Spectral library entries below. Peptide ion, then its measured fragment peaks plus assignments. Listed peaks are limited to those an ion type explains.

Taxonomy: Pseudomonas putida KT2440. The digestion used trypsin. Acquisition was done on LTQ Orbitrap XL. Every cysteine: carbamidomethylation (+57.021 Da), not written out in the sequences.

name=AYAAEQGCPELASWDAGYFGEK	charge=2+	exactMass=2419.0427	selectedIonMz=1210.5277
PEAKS
235.107/0.10 (b2)
306.144/0.27 (b3)
333.177/0.10 (y3)
377.181/0.05 (b4)
480.243/0.19 (y4)
506.219/0.02 (b5)
700.323/0.14 (y6)
771.361/0.19 (y7)
851.328/0.09 (b8)
886.392/0.16 (y8)
1072.463/0.11 (y9)
1159.498/0.38 (y10)
1230.533/0.29 (y11)
1343.618/0.10 (y12)
1569.715/1.00 (y14)
1729.749/0.10 (y15)
1786.762/0.37 (y16)
1897.780/0.03 (y17-NH3)
Certainty: very strong, 99%

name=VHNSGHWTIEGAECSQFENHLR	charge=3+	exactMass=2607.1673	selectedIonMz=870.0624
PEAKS
237.134/1.00 (b2)
288.204/0.07 (y2)
451.206/0.07 (b8-H2O 2+)
460.212/0.29 (b8 2+)
539.301/0.26 (y4)
581.276/0.14 (b10 2+)
595.767/0.15 (y9 2+)
609.787/0.38 (b11 2+)
632.297/0.07 (b6)
645.300/0.07 (b12 2+)
668.345/0.35 (y5)
709.822/0.07 (b13 2+)
815.415/0.52 (y6)
837.038/0.13 (y21 3+)
864.387/0.14 (precursor-NH3 3+)
943.477/0.07 (y7)
1030.507/0.44 (y8)
1161.529/0.14 (b10)
1186.523/0.44 (y20 2+)
1190.528/0.51 (y9)
1319.571/0.28 (y10)
1447.641/0.30 (y12)
1576.662/0.16 (y13)
Certainty: very strong, 99%